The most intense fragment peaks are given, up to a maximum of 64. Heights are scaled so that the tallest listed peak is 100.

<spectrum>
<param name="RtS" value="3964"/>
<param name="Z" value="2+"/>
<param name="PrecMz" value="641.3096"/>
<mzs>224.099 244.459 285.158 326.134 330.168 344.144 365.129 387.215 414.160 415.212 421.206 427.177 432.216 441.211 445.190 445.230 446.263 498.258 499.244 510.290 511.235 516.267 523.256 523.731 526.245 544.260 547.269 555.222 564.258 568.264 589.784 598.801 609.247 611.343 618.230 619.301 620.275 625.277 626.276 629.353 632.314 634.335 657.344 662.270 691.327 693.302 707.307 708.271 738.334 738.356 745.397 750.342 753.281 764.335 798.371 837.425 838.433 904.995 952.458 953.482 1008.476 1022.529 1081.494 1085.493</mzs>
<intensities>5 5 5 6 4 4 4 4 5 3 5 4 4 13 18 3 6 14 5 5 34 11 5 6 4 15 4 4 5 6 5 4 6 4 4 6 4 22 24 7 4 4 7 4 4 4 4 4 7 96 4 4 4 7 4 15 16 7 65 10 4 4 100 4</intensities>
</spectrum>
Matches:
1. SLEDVINC[Carbamidomethyl]GFK | very high
Theoretical neutral mass: 1280.6071 Da
Intensity explained: 63%
Precursor neutral mass: 1280.605 Da
Order not fixed by the main ion series: S1-L2, C8-K11
Marked peaks: 326.134: internal EDV-H2O; 330.168: b3; 344.144: internal EDV; 365.129: internal C[Carbamidomethyl]GF; 427.177: b4-H2O; 445.190: b4; 511.235: y4; 516.267: a5; 526.245: b5-H2O; 544.260: b5; 625.277: y5; 629.353: a6; 632.314: parent-H2O^2; 657.344: b6; 738.356: y6; 837.425: y7; 838.433: y7 13C; 952.458: y8; 1081.494: y9

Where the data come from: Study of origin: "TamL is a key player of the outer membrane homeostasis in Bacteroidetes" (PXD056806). Sample species: Flavobacterium johnsoniae. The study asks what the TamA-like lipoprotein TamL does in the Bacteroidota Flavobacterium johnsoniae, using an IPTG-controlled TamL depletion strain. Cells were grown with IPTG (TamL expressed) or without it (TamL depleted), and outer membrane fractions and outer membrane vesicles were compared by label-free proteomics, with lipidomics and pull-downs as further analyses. Outer membrane or OMV proteins digested by FASP with trypsin; nanoLC (C18 Aurora 25 cm, 60 min gradient) on timsTOF Pro with DDA-PASEF. Conditions of this sample: medium: CYE medium. Enzymatic digestion was performed using trypsin. Instrument = timsTOF Pro.